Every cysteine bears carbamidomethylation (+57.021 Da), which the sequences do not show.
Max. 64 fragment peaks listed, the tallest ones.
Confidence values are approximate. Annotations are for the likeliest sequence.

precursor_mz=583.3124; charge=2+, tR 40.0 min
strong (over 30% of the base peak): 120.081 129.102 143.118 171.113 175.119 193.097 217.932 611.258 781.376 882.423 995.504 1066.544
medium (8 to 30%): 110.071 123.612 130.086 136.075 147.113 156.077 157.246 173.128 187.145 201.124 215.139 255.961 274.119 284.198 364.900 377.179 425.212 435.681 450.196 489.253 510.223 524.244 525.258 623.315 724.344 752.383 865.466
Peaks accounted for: 147.113 y(1) +K | 510.223 y(4) +M(+31.99)AE | 781.376 y(7) +GLT | 882.423 y(8) +T | 995.504 y(9) +L | 1066.544 y(10) +A | 171.113 b(2) +VA | 284.198 b(3) +L | 129.102 y(1)-18 | 130.086 y(1)-17 | 489.253 y(9)-18(2+) | 525.258 y(10)-17(2+) | 143.118 a(2) | 187.145 internal LT-28 | 215.139 internal LT
Candidate: VALTGLTM(+31.99)AEK
Est. probability: 85%
Calculated monoisotopic mass: 1164.6060 Da | Matched intensity: 53% | Bonds covered: 6 of 10 | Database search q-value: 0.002 | Observed mass: 1164.610 Da | Stretches of unproven order: G5-T7, M8-E10

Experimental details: Proteolysis was carried out with trypsin. MS2 spectra: HCD, acquired on Q Exactive.